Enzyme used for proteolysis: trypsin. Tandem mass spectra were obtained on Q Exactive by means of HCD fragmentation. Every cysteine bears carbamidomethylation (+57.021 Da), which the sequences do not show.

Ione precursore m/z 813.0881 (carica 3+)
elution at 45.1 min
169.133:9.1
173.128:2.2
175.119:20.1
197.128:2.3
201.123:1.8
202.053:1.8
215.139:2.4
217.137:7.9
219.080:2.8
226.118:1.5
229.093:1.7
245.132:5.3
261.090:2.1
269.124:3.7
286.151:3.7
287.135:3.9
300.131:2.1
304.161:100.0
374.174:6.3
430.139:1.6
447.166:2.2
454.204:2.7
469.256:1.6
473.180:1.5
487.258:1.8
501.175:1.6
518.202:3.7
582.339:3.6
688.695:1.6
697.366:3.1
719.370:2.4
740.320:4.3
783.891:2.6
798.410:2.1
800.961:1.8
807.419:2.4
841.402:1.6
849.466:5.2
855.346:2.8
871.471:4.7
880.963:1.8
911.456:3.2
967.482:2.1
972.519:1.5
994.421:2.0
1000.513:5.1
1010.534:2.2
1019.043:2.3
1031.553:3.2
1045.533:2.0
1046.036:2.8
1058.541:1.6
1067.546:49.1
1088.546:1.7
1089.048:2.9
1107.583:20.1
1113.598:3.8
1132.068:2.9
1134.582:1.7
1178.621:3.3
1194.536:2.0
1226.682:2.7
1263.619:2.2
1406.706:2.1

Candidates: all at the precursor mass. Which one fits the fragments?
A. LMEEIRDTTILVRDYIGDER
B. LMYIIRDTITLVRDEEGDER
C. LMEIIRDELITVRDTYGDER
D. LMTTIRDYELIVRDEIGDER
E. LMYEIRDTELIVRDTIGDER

Best fit: C

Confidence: 99%
Peak labels: 173.13 (TV-CO internal), 175.12 (y1), 197.13 (IT-H2O internal), 201.12 (TV internal), 215.14 (IT internal), 217.14 (a2), 245.13 (b2), 261.09 (ME internal), 286.15 (y2-H2O), 287.14 (y2-NH3), 304.16 (y2), 374.17 (b3), 487.26 (b4), 688.70 (y17^3), 719.37 (y12^2), 740.32 (y6), 783.89 (y13^2), 841.40 (y14^2), 849.47 (b14^2), 855.35 (y7), 871.47 (b7), 967.48 (y16-NH3^2), 972.52 (b16-H2O^2), 994.42 (y8-NH3), 1000.51 (b8), 1058.54 (b18-H2O^2), 1067.55 (b18^2), 1088.55 (y18-NH3^2), 1089.05 (y18-NH3^2 isotope), 1113.60 (b9), 1132.07 (b19^2), 1194.54 (y10-NH3), 1226.68 (b10)